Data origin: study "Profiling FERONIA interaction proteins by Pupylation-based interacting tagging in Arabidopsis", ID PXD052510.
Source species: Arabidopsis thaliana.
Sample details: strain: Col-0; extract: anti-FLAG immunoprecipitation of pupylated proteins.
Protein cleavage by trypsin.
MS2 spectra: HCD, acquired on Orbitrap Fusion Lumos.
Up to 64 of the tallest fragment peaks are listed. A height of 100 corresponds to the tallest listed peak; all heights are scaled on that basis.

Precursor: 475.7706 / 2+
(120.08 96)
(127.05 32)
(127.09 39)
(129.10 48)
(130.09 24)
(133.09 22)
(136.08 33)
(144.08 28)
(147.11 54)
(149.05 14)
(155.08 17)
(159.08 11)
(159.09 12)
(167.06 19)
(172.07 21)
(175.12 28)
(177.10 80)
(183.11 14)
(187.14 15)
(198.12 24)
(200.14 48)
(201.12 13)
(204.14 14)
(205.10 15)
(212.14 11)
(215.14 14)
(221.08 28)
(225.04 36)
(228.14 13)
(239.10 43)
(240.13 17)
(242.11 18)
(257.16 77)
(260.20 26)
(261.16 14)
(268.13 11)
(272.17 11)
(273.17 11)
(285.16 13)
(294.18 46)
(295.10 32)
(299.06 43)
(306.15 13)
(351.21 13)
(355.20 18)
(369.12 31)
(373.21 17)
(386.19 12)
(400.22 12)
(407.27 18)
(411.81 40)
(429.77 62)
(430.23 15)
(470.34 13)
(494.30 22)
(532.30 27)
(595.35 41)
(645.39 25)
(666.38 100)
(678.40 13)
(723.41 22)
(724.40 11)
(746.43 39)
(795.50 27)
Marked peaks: 147.11 [y1], 294.18 [y2], 407.27 [y3], 494.30 [y4], 595.35 [y5], 666.38 [y6], 172.07 [b1], 285.16 [b2], 129.10 [y1-H2O], 130.09 [y1-NH3], 268.13 [b2-NH3], 144.08 [a1], 257.16 [a2], 120.08 [imm(F)]
Match: (+57.02)-NLATSLFK
Confidence: 85%
Share of listed intensity explained: 34% | Bonds covered: 7 of 7 | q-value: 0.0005 | Residues whose order the peaks leave open: none